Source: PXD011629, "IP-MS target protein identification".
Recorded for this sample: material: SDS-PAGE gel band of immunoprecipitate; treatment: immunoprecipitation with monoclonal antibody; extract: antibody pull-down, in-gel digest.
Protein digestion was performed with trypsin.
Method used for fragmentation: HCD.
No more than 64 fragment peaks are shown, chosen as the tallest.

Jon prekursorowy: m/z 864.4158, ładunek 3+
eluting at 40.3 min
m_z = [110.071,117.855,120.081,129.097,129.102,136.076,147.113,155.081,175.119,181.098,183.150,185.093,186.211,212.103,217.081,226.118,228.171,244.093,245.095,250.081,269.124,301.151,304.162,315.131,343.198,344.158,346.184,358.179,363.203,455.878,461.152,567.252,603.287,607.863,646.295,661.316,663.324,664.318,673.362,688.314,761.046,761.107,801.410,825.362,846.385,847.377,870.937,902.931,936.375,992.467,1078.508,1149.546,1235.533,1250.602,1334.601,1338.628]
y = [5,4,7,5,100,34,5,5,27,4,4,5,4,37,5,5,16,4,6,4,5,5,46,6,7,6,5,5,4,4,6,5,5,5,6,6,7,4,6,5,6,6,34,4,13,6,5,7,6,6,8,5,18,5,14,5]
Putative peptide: VKDTEDVPM[Oxidation]ILVGNKC[Carbamidomethyl]DLEDER
Conf.: high
PTMs: oxidation on M9 and carbamidomethylation on C16
Error: +0.0 ppm
Explained intensity: 30%
Bonds covered: 10 of 21
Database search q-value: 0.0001
Observed mass: 2590.226 Da
Residues the ladder does not order: V1-K2, T4-D6, P8-L11, G13-K15, C16-D17, L18-D20
Fragment ions: 175.12 y1; 228.17 b2; 304.16 y2; 343.20 b3; 358.18 internal-PM[Oxidation]I; 461.15 internal-DTED; 661.32 y5; 688.31 b6; 870.94 y15-CH4SO^2; 902.93 y15^2; 936.38 y7; 1078.51 b19-NH3^2; 1235.53 y10; 1334.60 y11